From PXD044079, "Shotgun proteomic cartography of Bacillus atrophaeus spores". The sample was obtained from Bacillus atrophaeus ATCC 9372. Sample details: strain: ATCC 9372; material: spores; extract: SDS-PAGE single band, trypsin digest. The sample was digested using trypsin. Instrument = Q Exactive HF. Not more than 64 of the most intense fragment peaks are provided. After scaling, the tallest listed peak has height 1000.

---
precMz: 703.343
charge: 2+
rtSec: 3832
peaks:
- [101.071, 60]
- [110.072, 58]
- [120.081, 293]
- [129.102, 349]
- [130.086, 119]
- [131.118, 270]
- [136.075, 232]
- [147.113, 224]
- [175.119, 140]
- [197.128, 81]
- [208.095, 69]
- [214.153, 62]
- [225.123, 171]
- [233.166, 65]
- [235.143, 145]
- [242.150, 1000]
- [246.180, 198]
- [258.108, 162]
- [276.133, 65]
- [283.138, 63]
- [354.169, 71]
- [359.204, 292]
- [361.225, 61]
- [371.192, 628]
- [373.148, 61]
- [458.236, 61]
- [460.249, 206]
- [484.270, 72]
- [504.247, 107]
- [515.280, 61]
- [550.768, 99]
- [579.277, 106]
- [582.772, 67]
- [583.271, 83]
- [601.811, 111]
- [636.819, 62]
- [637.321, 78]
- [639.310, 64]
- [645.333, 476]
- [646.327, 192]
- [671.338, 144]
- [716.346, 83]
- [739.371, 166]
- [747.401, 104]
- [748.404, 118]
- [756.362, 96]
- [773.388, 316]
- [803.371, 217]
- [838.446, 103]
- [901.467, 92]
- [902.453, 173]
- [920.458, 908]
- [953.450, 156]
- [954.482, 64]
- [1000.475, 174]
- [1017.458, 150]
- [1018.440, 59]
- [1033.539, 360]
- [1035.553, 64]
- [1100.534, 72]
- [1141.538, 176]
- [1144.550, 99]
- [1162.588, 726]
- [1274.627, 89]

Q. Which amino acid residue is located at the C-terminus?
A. Lysine, symbol K.

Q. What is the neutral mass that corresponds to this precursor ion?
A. 1404.671 Da, where the mass equals 2 times (m/z − 1.00728).

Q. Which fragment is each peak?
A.
a2 101.07
imm. H 110.07
imm. F 120.08
y1-H2O 129.10
y1-NH3 130.09
y1 147.11
a3 214.15
b3 242.15
y2 246.18
b5 504.25
y5-CH4SO 515.28
y10-CH4SO 2+ 550.77
y5 579.28
y10 2+ 582.77
y10 2+ isotope 583.27
y11 2+ 639.31
p-CH4SO 2+ 671.34
y6 716.35
y7-CH4SO 739.37
y7 803.37
y8-CH4SO 838.45
y8 902.45
y9 1017.46
y10-CH4SO 1100.53

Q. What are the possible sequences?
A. AGLFDVSHM(ox)GEVK
How sure: high
Close rivals: nothing close
Another precursor seems to contribute: IQEIFQGQTPSR (2+), giving y1 175.12, y3 359.20, b3 371.19, y4 460.25, y6 645.33, y7 773.39, y8 920.46, y9 1033.54, y10 1162.59